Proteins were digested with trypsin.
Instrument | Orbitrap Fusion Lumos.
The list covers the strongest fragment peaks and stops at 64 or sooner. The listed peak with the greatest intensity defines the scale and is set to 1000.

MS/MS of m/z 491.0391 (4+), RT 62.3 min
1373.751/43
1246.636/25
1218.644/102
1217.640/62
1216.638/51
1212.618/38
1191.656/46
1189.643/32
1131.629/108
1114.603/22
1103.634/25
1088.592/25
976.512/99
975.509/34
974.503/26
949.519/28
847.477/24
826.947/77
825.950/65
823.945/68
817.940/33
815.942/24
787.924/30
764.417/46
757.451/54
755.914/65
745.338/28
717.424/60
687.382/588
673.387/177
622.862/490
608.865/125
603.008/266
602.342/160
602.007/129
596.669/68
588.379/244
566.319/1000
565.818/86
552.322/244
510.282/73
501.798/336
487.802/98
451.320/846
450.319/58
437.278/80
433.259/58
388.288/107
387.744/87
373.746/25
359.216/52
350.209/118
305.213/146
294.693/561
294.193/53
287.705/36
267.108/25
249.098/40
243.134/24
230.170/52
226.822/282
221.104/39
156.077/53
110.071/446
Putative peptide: (+304.21)-LRAEVEELEHK(+304.21) [confident]
Modifications: a TMTpro tag on the N-terminus and a TMTpro tag on K11; Calculated mass: 1960.1239 Da; Mass error: +1.7 ppm; Intensity explained: 64%; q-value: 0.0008; Observed mass: 1960.127 Da
Fragment assignments:
110.07  immonium H
243.13  internal EL
249.10  internal EH-H2O
267.11  internal EH
287.71  b2++
294.69  y2++
305.21  cleaved tag
350.21  y3-H2O++
359.22  y3++
387.74  b4++
437.28  b5++
451.32  y1+
501.80  b6++
566.32  b7++
588.38  y2+
622.86  b8++
687.38  b9++
717.42  y3+
755.91  b10++
757.45  b4-NH3+
1088.59  y6+
1103.63  a7+
1114.60  b7-NH3+
1131.63  b7+
1373.75  b9+